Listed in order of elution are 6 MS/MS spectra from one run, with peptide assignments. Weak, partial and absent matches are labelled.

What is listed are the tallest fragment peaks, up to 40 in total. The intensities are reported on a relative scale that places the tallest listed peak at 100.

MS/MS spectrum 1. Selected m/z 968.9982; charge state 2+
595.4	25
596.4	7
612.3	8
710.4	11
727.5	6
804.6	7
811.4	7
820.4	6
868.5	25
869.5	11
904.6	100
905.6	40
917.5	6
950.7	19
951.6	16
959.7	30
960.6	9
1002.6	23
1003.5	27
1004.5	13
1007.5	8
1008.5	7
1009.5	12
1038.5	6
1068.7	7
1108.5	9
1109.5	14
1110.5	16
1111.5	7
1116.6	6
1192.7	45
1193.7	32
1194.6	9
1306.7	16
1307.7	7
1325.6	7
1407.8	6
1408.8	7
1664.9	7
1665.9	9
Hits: {"GVTASLTNPGGIGTN[Deamidated]HSVPR via the M+1 peak": "90%"}
Elemental formula: C81H134N26O29
Stretches of unproven order: G1-A4, S5-L6, P9-G10, G11-I12, H16-V18, P19-R20
Identified fragments: 595.4 y5; 710.4 y6; 811.4 y7; 868.5 y8; 1038.5 y10; 1192.7 y12; 1306.7 y13; 1407.8 y14; 804.6 y16++; 1068.7 b12; 1664.9 b18; 612.3 b7-H2O; 727.5 b8-NH3; 959.7 precursor-H2O++; 596.4 y5 13C; 869.5 y8 13C; 1193.7 y12 13C; 1307.7 y13 13C; 1408.8 y14 13C; 1665.9 b18 13C

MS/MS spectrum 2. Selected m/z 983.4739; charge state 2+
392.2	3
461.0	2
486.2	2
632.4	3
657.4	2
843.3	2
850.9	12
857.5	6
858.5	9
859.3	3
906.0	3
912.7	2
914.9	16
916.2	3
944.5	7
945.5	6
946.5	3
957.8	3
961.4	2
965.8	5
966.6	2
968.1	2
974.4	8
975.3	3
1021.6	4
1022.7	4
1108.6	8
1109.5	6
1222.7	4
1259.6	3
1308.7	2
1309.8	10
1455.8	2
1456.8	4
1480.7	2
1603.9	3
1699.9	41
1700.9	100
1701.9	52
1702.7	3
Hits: {"HKPFFSN[Deamidated]YSPQFYFR": "30%", "HKPFFSNYSPQ[Deamidated]FYFR": "10%"}
Identified fragments (best match): 632.4 y4; 857.5 y6; 944.5 y7; 1222.7 y9; 1309.8 y10; 1456.8 y11; 1603.9 y12; 1700.9 y13; 850.9 y13++; 914.9 y14++; 657.4 b5; 974.4 precursor-H2O++; 1701.9 y13 13C

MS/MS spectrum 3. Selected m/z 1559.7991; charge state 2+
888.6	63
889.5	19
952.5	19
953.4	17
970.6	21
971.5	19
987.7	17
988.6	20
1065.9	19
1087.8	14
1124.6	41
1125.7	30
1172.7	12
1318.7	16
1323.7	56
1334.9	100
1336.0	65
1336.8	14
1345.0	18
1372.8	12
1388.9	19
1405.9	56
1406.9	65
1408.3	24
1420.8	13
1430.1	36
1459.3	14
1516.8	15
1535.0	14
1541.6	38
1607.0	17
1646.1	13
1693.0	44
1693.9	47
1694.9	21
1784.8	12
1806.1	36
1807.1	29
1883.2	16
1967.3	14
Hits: {"EMPN[Deamidated]AQ[Deamidated]GGTTPGGIISAEAPIHVSNVQLVTK": "75%", "EMPN[Deamidated]AQGGTTPGGIISAEAPIHVSNVQLVTK via the M+1 peak": "10%"}
Identified fragments (best match): 888.6 y8; 987.7 y9; 1124.6 y10; 1334.9 y12; 1405.9 y13; 1535.0 y14; 1693.0 y16; 1806.1 y17; 988.6 y19++; 1065.9 y21++; 1323.7 y27++; 1430.1 y29++; 1784.8 b19; 970.6 y9-NH3; 1388.9 y13-NH3; 1420.8 y29-H2O++; 1172.7 a13; 889.5 y8 13C; 1125.7 y10 13C; 1336.0 y12 13C; 1693.9 y16 13C; 1807.1 y17 13C

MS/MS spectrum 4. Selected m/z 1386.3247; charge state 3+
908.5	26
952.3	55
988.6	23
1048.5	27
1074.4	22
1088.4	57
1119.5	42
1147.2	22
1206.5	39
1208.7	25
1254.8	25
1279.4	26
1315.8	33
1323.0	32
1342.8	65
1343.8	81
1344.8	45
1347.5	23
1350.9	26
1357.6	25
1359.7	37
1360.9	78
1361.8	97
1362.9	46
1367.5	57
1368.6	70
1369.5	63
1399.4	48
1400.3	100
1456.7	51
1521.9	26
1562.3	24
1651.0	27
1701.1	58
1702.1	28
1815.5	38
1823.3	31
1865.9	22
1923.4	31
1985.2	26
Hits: {"TLVNTNIFQSQIPGGMLSNM[Oxidation]ESQLEAQGAGDRMDEVMK via the M+1 peak": "20%", "TLVNTNIFQSQIPGGMLSNM[Oxidation]ESQLEAQ[Deamidated]GAGDRMDEVMK": "10%", "TLVNTNIFQSQIPGGMLSN[Deamidated]M[Oxidation]ESQLEAQGAGDRMDEVMK": "10%", "TLVNTNIFQSQIPGGMLSNM[Oxidation]ESQ[Deamidated]LEAQGAGDRMDEVMK": "10%"}
Identified fragments (best match): 908.5 y7; 1208.7 y11; 1350.9 y25++; 1399.4 y26++; 1701.1 y31++; 1359.7 b12; 1456.7 b13

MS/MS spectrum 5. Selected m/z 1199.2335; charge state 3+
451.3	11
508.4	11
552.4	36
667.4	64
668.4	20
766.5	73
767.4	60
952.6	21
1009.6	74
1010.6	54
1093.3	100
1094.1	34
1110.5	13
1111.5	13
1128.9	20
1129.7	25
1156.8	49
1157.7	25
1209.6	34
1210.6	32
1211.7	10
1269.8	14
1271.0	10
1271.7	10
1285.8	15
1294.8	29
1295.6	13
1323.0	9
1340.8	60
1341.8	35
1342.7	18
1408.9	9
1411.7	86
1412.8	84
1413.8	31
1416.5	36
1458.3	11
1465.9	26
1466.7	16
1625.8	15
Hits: {"HLAWSWGSNAVMAPSFDNPEELFGWVN[Deamidated]TYLR": "90%"}
Elemental formula: C167H231N41O47S
Stretches of unproven order: H1-W4, S5-A10, P14-E21, Y29-R31
Identified fragments: 451.3 y3; 552.4 y4; 667.4 y5; 766.5 y6; 952.6 y7; 1009.6 y8; 1156.8 y9; 1269.8 y10; 1093.3 y18++; 1128.9 y19++; 508.4 b4; 1110.5 b10; 1209.6 b11; 1340.8 b12; 1411.7 b13; 1323.0 b24++; 668.4 y5 13C; 1010.6 y8 13C; 1157.7 y9 13C; 1210.6 b11 13C; 1271.0 y10 13C; 1341.8 b12 13C; 1412.8 b13 13C

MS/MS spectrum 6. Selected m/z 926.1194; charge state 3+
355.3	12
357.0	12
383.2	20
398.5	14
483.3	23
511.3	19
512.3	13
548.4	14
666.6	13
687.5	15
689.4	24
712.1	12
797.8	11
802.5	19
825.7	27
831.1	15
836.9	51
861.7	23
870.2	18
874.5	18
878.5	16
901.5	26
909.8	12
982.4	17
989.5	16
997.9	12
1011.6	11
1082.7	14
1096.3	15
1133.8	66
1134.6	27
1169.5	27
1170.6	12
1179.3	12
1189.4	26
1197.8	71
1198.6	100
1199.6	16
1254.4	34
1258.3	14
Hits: {"LGVIGANGMIEADIYGNVN[Deamidated]STHVMGSR": "50%", "LGVIGAN[Deamidated]GMIEADIYGNVNSTHVMGSR": "10%", "LGVIGANGMIEADIYGN[Deamidated]VNSTHVMGSR": "5%"}
Identified fragments (best match): 874.5 y8; 989.5 y9; 712.1 y13++; 861.7 y16++; 982.4 y18++; 1133.8 y21++; 1169.5 y22++; 1197.8 y23++; 1254.4 y24++; 383.2 b4; 511.3 b6; 1258.3 b25++; 355.3 a4; 483.3 a6

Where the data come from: The specimen is from Cutibacterium granulosum DSM 20700. Proteins were proteolysed with trypsin. Spectra were acquired by CID fragmentation; the instrument was Orbitrap Fusion Lumos. Expect fragment mass errors of up to 0.5 m/z.